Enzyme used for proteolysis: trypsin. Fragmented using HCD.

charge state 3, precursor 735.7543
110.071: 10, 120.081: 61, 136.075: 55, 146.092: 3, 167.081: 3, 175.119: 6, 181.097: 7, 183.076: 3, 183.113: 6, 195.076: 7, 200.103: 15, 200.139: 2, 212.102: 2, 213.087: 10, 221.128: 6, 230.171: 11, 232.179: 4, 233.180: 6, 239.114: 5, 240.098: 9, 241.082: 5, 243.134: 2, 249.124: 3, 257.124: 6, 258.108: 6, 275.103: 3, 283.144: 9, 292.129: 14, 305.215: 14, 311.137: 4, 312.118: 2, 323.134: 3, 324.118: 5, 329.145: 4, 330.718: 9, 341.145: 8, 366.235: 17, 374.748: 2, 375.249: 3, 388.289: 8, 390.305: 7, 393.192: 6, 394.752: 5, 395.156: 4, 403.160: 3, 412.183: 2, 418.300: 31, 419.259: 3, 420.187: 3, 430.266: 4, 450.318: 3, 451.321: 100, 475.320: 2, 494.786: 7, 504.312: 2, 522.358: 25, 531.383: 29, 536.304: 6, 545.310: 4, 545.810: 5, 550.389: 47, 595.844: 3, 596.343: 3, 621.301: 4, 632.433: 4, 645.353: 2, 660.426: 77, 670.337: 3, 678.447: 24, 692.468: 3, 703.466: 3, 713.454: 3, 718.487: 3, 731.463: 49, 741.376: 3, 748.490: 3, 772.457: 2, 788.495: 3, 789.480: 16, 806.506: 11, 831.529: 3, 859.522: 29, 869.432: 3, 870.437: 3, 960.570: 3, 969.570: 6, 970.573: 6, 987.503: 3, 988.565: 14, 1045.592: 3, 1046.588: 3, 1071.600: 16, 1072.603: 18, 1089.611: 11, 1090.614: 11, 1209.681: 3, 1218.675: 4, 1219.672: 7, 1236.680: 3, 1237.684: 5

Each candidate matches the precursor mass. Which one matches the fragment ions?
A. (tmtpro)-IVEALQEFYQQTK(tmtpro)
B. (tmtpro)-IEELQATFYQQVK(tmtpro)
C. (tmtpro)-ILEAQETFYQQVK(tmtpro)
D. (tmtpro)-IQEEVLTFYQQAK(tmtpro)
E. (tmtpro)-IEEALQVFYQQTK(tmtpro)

C ((tmtpro)-ILEAQETFYQQVK(tmtpro)). Matched ions (b and y): 2 for A, 10 for B, 13 for C, 3 for D and 3 for E.

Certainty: 0.99
Interpreted peaks: {"y1": 451.321, "y2": 550.389, "y3": 678.447, "y4": 806.506, "y5": 969.570, "b1": 418.300, "b2": 531.383, "b3": 660.426, "b4": 731.463, "b5": 859.522, "b6": 988.565, "b7": 1089.611, "b8": 1236.680, "y4-H2O": 788.495, "y4-NH3": 789.480, "b4-H2O": 713.454, "b7-H2O": 1071.600, "b8-H2O": 1218.675, "a1": 390.305, "a3": 632.433, "a4": 703.466, "a5": 831.529, "a6": 960.570, "int AQ": 200.103, "int TF-CO": 221.128, "int QE-H2O": 240.098, "int LE": 243.134, "int TF": 249.124, "int QQ": 257.124, "int QE": 258.108, "int FY-CO": 283.144, "int YQ": 292.129, "int FY": 311.137, "int EAQ": 329.145, "int YQQ": 420.187, "immonium F": 120.081, "immonium Y": 136.075, "intact tag": 305.215, "y5 isotope": 970.573, "b7-H2O isotope": 1072.603, "b7 isotope": 1090.614, "b8 isotope": 1237.684}